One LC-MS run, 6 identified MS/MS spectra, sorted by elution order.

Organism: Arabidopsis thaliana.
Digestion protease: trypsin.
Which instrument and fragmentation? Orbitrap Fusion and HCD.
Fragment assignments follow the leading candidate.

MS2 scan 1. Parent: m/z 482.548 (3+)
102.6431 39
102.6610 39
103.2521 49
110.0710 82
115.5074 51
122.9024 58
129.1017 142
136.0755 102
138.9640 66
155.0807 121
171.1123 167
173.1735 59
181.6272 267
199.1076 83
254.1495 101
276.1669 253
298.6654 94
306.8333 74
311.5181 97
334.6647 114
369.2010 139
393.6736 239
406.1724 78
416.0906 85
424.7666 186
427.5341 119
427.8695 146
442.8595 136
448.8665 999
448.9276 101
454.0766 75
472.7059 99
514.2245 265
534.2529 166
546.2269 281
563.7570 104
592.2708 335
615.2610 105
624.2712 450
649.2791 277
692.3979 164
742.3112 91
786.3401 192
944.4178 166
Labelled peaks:
- y_12^3+, 448.8665
- y_11^2+, 624.2712
- y_11-CH4SO^2+, 592.2708
- y_9^2+, 546.2269
- y_5, 649.2791
- y_9-CH4SO^2+, 514.2245
- y_2, 276.1669
- y_6^2+, 393.6736
- y_6, 786.3401
- a_2, 171.1123
- y_4, 534.2529
- y_8, 944.4178
- y_11-H2O^2+, 615.2610
- int PGV, 254.1495
- y_8^2+, 472.7059
- b_2, 199.1076
- Imm-H, 110.0710
Proposed peptides:
1. TPGVM(+15.99)GTHDEETR [0.99]

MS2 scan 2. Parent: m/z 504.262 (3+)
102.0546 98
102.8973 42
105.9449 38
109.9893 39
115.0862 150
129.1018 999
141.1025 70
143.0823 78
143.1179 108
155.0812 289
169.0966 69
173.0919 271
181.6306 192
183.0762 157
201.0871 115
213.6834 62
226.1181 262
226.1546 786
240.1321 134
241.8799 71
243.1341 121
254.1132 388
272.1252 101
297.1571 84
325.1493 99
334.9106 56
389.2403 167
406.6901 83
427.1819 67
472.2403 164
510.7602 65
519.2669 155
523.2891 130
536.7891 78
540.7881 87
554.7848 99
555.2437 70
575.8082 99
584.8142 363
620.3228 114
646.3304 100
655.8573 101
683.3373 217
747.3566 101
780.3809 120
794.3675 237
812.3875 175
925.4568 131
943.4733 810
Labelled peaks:
- y_8, 943.4733
- b_3-H2O, 254.1132
- y_10^2+, 584.8142
- a_2, 173.0919
- int PAEEQK, 683.3373
- y_3, 389.2403
- y_8^2+, 472.2403
- b_2-H2O, 183.0762
- int AAP, 240.1321
- y_8-H2O, 925.4568
- int PKPAE, 523.2891
- y_2-H2O, 243.1341
- b_2, 201.0871
- y_12^2+, 655.8573
- b_3, 272.1252
- b_4-H2O, 325.1493
- y_10-H2O^2+, 575.8082
- a_1, 102.0546
- int PAEEQ, 555.2437
- int PAEE, 427.1819
Proposed peptides:
1. EAAAPKPAEEQKEI [0.90]

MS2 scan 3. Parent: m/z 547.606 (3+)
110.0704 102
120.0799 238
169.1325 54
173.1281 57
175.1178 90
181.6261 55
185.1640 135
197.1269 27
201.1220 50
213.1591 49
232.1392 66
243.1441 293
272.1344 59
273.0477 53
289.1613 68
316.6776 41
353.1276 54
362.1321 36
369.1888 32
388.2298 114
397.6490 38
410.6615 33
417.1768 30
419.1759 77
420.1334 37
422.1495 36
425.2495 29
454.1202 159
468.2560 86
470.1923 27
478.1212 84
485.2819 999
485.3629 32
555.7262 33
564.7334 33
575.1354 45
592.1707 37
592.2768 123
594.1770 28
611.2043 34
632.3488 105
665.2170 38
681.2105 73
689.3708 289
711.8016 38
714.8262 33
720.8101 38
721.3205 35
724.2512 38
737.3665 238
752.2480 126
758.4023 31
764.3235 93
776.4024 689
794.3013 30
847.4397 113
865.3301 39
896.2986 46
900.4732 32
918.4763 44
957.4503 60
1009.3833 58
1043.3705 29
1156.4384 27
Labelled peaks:
- y_7, 737.3665
- a_2, 185.1640
- y_11^2+, 592.2768
- Imm-H, 110.0704
- y_1, 175.1178
- y_2, 232.1392
- y_9, 957.4503
- b_2, 213.1591
- y_14^2+, 714.8262
- y_7^2+, 369.1888
Proposed peptides:
1. LVTGSPEGYPGHVDGR [0.90]

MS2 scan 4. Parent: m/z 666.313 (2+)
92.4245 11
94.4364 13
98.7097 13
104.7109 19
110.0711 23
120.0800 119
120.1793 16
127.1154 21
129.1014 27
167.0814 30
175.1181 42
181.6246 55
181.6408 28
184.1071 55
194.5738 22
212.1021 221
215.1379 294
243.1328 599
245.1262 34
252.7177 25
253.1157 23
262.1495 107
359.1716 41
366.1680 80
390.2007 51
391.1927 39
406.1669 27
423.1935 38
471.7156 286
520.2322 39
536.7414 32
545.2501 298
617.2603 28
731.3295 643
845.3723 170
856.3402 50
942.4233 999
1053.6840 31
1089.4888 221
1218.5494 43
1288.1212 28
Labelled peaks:
- y_8, 942.4233
- y_6, 731.3295
- b_2, 243.1328
- y_9^2+, 545.2501
- a_2, 215.1379
- y_8^2+, 471.7156
- int PN, 212.1021
- y_9, 1089.4888
- y_7, 845.3723
- Imm-F, 120.0800
- y_2, 262.1495
- y_6^2+, 366.1680
- int PN-CO, 184.1071
- b_3, 390.2007
- y_1, 175.1181
- int FPN, 359.1716
- y_3, 391.1927
- y_4, 520.2322
- y_7^2+, 423.1935
- y_2-NH3, 245.1262
- y_9-NH3^2+, 536.7414
Proposed peptides:
1. IEFPNPNEESR [0.99]

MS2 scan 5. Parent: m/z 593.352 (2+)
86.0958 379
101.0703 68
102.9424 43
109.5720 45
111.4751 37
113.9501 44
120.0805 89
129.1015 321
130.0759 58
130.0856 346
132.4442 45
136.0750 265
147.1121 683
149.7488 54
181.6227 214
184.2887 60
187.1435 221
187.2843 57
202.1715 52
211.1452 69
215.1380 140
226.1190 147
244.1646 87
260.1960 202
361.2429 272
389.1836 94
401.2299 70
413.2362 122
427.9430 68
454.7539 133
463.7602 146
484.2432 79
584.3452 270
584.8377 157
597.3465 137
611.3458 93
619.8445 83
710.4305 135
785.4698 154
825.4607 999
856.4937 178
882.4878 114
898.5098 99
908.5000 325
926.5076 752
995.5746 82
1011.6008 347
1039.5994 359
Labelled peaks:
- b_7, 825.4607
- b_8, 926.5076
- y_1, 147.1121
- Imm-L/I, 86.0958
- b_9, 1039.5994
- a_9, 1011.6008
- y_1-NH3, 130.0856
- b_8-H2O, 908.5000
- y_1-H2O, 129.1015
- y_3, 361.2429
- parent-H2O^2+, 584.3452
- int TL-CO, 187.1435
- y_2, 260.1960
- parent-NH3^2+, 584.8377
- y_7, 785.4698
- b_8^2+, 463.7602
- int TL, 215.1380
- b_5, 597.3465
- b_6, 710.4305
- b_8-H2O^2+, 454.7539
- b_7^2+, 413.2362
- a_8, 898.5098
- Imm-F, 120.0805
- b_3, 401.2299
Proposed peptides:
1. FPRPVLDTLK [0.99]

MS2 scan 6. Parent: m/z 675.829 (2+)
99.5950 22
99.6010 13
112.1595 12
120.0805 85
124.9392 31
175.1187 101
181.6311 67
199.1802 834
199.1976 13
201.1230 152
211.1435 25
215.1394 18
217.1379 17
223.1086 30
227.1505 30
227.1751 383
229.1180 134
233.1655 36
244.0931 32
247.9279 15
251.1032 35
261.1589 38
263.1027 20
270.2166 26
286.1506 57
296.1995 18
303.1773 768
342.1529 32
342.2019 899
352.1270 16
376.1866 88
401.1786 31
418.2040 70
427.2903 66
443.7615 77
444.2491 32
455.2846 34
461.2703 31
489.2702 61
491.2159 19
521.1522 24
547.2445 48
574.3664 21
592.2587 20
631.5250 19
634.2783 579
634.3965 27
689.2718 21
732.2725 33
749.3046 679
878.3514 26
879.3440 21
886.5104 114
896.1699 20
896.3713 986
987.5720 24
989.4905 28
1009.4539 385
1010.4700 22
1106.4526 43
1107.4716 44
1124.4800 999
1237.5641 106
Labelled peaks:
- y_9, 1124.4800
- y_7, 896.3713
- b_3, 342.2019
- a_2, 199.1802
- y_2, 303.1773
- y_6, 749.3046
- y_5, 634.2783
- y_8, 1009.4539
- b_2, 227.1751
- int LD-CO, 201.1230
- int LD, 229.1180
- y_10, 1237.5641
- y_1, 175.1187
- int DLF, 376.1866
- Imm-F, 120.0805
- y_3, 418.2040
- a_4, 427.2903
- int LDLF, 489.2702
- y_2-NH3, 286.1506
- y_4, 547.2445
- int LF, 261.1589
- int LF-CO, 233.1655
- b_4, 455.2846
- y_6-NH3, 732.2725
- int DQ, 244.0931
- y_3-NH3, 401.1786
- y_7-NH3, 879.3440
- int FD, 263.1027
- int DLFD, 491.2159
Proposed peptides:
1. LLDLFDSEDQR [0.99]